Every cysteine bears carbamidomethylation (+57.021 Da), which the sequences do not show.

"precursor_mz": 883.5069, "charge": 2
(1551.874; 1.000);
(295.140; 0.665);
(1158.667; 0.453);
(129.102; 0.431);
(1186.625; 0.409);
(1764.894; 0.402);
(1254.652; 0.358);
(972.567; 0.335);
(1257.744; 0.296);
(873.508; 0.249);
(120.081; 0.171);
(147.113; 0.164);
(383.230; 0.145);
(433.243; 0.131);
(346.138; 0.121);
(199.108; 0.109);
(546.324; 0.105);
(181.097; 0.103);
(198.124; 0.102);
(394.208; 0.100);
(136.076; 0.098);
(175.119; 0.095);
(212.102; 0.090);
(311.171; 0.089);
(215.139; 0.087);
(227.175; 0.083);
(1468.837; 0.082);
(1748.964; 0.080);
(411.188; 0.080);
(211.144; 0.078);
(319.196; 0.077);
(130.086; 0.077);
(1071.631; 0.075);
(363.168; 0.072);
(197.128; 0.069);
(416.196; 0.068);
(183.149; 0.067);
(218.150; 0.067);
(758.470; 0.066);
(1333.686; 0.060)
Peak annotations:
  147.113 y1 +K
  218.150 y2 +A
  319.196 y3 +T
  433.243 y4 +N
  546.324 y5 +I
  758.470 y7 +LV
  873.508 y8 +D
  972.567 y9 +V
  1071.631 y10 +V
  1158.667 y11 +S
  1257.744 y12 +V
  1468.837 y14 +PN
  197.128 b2 +VP
  129.102 y1-H2O
  130.086 y1-NH3
  1551.874 y15-H2O
  181.097 PT-H2O internal
  199.108 PT internal
  212.102 PN internal
  311.171 PNV internal
Match: VPTPNVSVVDLVINTAK
Conf.: confident, 99%
Also possible: n/a
Chemical formula: C79H136N20O25
Monoisotopic mass: 1764.9985 Da
Precursor error: +0.4 ppm
Explained intensity: 55%
From protein: Glyceraldehyde-3-phosphate dehydrogenase (LOC100829538, A0A0Q3LKL4)
Species: Brachypodium distachyon

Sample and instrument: Origin (species): Brachypodium distachyon. The sample: material: leaf; health: healthy; extract: co-immunoprecipitation eluate, in-gel trypsin digest. The protease used was trypsin. Instrument | Q Exactive HF. Multiply charged fragments may be listed at their singly charged m/z, since the data were charge-deconvoluted.